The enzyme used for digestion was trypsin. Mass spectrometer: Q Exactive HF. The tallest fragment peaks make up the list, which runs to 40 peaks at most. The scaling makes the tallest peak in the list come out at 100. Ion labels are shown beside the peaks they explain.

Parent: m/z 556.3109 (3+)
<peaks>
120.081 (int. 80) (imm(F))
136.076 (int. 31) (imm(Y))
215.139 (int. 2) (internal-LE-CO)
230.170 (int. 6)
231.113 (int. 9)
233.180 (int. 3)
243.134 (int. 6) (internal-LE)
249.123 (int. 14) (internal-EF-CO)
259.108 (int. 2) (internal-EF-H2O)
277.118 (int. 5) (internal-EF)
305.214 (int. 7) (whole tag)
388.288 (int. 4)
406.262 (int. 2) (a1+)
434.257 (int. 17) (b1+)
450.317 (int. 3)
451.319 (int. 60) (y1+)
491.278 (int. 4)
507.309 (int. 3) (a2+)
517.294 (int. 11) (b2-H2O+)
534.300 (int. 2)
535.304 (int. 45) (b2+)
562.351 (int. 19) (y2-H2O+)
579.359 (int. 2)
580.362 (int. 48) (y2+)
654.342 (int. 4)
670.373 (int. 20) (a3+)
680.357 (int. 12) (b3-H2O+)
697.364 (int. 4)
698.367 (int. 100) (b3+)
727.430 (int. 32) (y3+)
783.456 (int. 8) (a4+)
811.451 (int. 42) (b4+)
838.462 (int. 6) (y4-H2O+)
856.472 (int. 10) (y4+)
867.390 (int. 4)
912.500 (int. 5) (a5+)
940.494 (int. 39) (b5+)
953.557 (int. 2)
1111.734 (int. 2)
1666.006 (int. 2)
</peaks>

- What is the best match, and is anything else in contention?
  [TMTpro]-ETYLEFEK[TMTpro]
Posterior probability: 0.99
Not ruled out: none

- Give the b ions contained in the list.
  b1, b2, b3, b4 and b5.

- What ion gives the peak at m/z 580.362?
  m/z 580.362 is due to y2+, that is, the last 2 residues (EK), charge 1+.

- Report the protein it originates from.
  PH and SEC7 domain-containing protein 1 (Psd, Q9ESQ7), residues 567 to 574; it is shared, with other genes numbering 1.

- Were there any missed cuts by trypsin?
  Missed cleavages: none.